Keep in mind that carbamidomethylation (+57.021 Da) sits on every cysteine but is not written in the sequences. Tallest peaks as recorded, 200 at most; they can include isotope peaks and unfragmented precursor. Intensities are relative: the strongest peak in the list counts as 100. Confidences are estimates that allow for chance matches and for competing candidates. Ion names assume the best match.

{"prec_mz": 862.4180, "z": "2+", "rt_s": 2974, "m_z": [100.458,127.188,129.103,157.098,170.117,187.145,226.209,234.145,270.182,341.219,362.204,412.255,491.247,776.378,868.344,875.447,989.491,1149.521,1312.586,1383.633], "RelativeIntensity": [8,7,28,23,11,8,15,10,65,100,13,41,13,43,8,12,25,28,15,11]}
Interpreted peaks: [(129.103, "a1"), (157.098, "b1"), (234.145, "y2"), (270.182, "b2"), (341.219, "b3"), (362.204, "y4"), (412.255, "b4"), (491.247, "y5"), (776.378, "y8"), (875.447, "y9"), (989.491, "y10"), (1149.521, "y11"), (1312.586, "y12"), (1383.633, "y13")]
Proposed sequence: [Carbamyl]-LIAAYCNVGDIEGASK, probable, 90%
PTMs: carbamylation on the N-terminus | Theoretical neutral mass: 1722.8247 Da | Precursor mass error: -1.9 ppm | Matched intensity: 88% | Bond coverage: 11 of 15 | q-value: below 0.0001 | Neutral mass: 1722.821 Da | Order not fixed by the main ion series: G9-I11, G13-A14, S15-K16

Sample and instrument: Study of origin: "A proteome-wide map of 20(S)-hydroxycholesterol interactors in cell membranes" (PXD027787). The sample was obtained from Mus musculus. Biotinylated probe pulldowns from NIH3T3 cell lysates; on-bead reduction, alkylation and trypsin digestion; C18 stage-tip desalting; TMT6/TMT10 labelling or label-free; Orbitrap Eclipse with real-time search and Q Exactive HF. Experimental condition: strain: NIH3T3; material: cell lysate; extract: biotinylated 20(S)-hydroxycholesterol probe pulldown. Digestion: trypsin. Fragmentation was done with HCD.